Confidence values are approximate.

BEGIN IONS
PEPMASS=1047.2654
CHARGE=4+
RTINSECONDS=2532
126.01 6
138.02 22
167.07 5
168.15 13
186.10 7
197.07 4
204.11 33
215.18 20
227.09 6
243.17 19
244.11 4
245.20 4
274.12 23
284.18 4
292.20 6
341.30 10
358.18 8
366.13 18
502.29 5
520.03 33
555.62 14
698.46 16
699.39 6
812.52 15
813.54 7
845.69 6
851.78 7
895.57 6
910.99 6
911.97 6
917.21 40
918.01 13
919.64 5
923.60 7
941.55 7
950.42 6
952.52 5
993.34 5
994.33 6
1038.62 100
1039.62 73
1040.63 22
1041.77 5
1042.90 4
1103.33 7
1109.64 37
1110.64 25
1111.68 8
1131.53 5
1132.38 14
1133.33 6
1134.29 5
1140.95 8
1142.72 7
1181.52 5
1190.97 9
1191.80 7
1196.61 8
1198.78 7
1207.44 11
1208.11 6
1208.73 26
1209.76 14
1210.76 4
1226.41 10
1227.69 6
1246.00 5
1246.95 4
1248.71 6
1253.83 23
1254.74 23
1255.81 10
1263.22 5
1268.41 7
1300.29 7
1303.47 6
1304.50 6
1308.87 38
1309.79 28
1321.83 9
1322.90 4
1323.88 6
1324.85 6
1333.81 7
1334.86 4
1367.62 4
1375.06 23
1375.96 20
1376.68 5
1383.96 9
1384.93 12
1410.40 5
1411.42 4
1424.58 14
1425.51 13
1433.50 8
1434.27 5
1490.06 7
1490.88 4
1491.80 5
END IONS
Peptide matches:
1. LEDEGGYFCQLYTEDTHHQIATLTVLVAPENPVVEVR, 0.99
Error: -1.0 ppm
Matched intensity: 41%
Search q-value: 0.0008
Species: Mus musculus
Order not shown by the fragments: L1-E2, E4-Y12, T13-A21, T22-T24, P32-V33, V34-E35, V36-R37
Ions assigned:
1038.62: y(9)
1039.62: y(9) isotope
1109.64: y(10)
520.03: y(9)++
1208.73: y(11)
1110.64: y(10) isotope
274.12: y(2)
215.18: a(2)
243.17: b(2)
698.46: y(6)
812.52: y(7)
555.62: y(10)++
1209.76: y(11) isotope
1384.93: y(25)++
1226.41: b(21)++
1383.96: b(24)++
1321.83: y(12)
1433.50: b(25)++
358.18: b(3)
813.54: y(7) isotope
941.55: y(8)
699.39: y(6) isotope
502.29: y(4)
1322.90: y(12) isotope

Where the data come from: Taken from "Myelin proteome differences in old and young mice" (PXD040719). Species of origin: Mus musculus. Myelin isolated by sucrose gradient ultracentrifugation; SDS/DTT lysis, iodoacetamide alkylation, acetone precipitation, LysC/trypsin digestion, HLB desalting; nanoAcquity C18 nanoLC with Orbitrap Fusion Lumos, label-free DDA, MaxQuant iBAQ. Sample conditions: strain: C57BL/6J; material: sciatic nerve myelin fraction (pooled nerves); extract: myelin isolated by sucrose gradient ultracentrifugation. Enzyme: trypsin. Instrument used: Orbitrap Fusion Lumos. Fragmentation used: HCD. Fragments were measured at unit resolution, so match them within 0.5 m/z.